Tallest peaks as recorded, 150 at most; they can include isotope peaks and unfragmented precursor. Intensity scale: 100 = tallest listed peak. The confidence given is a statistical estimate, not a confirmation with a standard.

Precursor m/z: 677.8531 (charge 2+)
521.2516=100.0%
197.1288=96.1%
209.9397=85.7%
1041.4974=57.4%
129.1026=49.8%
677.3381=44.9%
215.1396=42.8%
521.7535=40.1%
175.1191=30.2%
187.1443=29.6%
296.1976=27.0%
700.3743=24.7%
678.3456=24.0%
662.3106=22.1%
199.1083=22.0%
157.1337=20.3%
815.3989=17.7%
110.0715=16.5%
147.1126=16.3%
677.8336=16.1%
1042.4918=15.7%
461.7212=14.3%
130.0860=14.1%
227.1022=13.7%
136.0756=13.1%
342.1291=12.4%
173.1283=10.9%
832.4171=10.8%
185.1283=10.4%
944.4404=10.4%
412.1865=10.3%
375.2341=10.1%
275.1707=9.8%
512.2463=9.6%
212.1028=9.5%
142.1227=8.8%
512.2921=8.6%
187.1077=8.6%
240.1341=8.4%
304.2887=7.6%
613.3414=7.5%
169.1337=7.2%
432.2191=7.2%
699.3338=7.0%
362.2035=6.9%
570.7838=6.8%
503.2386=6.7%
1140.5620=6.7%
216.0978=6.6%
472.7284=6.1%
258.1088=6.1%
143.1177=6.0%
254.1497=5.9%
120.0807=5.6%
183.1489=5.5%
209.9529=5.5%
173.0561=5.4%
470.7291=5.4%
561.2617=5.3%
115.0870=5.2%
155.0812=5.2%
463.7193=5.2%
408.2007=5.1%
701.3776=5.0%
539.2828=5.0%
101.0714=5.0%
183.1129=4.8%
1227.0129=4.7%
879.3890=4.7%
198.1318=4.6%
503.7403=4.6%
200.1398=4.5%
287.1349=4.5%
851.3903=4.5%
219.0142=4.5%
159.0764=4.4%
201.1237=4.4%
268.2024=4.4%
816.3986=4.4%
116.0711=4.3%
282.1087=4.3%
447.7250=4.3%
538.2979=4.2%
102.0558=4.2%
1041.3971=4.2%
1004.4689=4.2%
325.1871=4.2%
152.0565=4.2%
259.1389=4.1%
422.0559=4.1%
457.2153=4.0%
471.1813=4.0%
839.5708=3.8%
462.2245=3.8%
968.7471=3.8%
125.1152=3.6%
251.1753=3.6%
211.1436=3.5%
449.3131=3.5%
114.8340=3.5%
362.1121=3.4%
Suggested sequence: ITVPEDSTHRVT, 99%
Precursor error: +2.1 ppm; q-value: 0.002; Residues whose order the peaks leave open: I1-T2, R10-T12
Annotated peaks: {"375.23": "y3", "512.29": "y4", "613.34": "y5", "700.37": "y6", "815.40": "y7", "408.20": "y7++", "944.44": "y8", "472.73": "y8++", "1041.50": "y9", "521.25": "y9++", "1140.56": "y10", "570.78": "y10++", "215.14": "b2", "102.06": "y1-H2O", "201.12": "y2-H2O", "463.72": "y8-H2O++", "512.25": "y9-H2O++", "197.13": "b2-H2O", "296.20": "b3-H2O", "187.14": "a2", "199.11": "internal-PE-CO", "227.10": "internal-PE", "342.13": "internal-PED", "110.07": "imm(H)", "198.13": "b2-H2O iso1", "521.75": "y9++ iso1", "701.38": "y6 iso1", "816.40": "y7 iso1", "1042.49": "y9 iso1"}

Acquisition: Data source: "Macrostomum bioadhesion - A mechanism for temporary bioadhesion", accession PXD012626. Sample: Macrostomum lignano. Conditions of this sample: strain: DV1. Peptides were produced with trypsin as the protease. The instrument was Q Exactive, and the fragmentation method was HCD.